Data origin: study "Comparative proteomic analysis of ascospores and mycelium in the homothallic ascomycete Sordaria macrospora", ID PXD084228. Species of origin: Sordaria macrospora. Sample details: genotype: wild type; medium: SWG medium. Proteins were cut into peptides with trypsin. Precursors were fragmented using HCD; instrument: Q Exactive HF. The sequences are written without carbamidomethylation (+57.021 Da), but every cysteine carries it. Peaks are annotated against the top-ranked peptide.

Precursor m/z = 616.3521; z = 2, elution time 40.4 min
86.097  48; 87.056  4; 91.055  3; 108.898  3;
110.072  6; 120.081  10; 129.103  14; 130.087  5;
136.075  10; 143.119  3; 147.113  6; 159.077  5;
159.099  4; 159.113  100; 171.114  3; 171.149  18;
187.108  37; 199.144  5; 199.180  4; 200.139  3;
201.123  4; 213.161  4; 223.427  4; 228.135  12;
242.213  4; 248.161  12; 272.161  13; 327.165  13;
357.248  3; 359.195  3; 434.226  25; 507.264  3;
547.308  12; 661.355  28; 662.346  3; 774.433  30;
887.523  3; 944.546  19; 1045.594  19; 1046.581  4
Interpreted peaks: 147.113 y1, 248.161 y2, 434.226 y4, 547.308 y5, 661.355 y6, 774.433 y7, 887.523 y8, 944.546 y9, 1045.594 y10, 187.108 b2, 129.103 y1-H2O, 130.087 y1-NH3, 359.195 y3-H2O, 327.165 b4-H2O, 159.113 a2, 143.119 GL-CO internal, 159.077 TG internal, 171.114 GL internal, 200.139 IN-CO internal, 201.123 VT internal, 228.135 IN internal, 272.161 TGL internal, 86.097 immonium L/I, 87.056 immonium N
Interpretation: SVTGLINIGETK
Certainty: 0.99
Elemental formula: C53H94N14O19; Error: +6.2 ppm; Share of listed intensity explained: 83%; Bond coverage: 9 of 11; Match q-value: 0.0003; Measured neutral mass: 1230.690 Da; Order taken from the database: S1-V2, G9-E10